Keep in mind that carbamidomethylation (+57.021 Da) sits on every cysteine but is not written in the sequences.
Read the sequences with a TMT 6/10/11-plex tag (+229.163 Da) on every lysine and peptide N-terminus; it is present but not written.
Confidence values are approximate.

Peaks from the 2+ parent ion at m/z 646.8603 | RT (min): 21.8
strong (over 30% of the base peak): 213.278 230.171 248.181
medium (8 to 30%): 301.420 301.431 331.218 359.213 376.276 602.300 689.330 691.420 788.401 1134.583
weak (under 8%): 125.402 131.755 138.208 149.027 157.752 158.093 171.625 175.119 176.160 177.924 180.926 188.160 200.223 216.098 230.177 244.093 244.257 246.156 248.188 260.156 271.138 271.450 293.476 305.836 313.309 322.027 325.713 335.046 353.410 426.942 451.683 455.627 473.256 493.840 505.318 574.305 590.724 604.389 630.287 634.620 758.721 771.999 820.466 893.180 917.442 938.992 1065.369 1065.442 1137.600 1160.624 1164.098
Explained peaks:
- y1 +K, 376.28
- y2 +E, 505.32
- y3 +V, 604.39
- y4 +S, 691.42
- y5 +E, 820.47
- b1 +E, 359.21
- b2 +N, 473.26
- b3 +E, 602.30
- b4 +S, 689.33
- b5 +V, 788.40
- b6 +E, 917.44
- a1, 331.22
- a3, 574.31
- intact tag, 230.17
Potential peptides: {"ENESVEK": "99%"}
Modifications: only the fixed ones | Theoretical neutral mass: 1291.7025 Da | Error: +2.7 ppm | Bonds covered: 6 of 6 | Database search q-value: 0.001 | Organism: Mus musculus | Neutral mass: 1291.706 Da | Order taken from the database: none

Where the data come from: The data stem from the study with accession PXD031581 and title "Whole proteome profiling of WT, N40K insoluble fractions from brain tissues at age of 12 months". The sample was obtained from Mus musculus. Proteins were proteolysed with trypsin. Fragmentation was carried out by HCD, with Q Exactive HF as the instrument.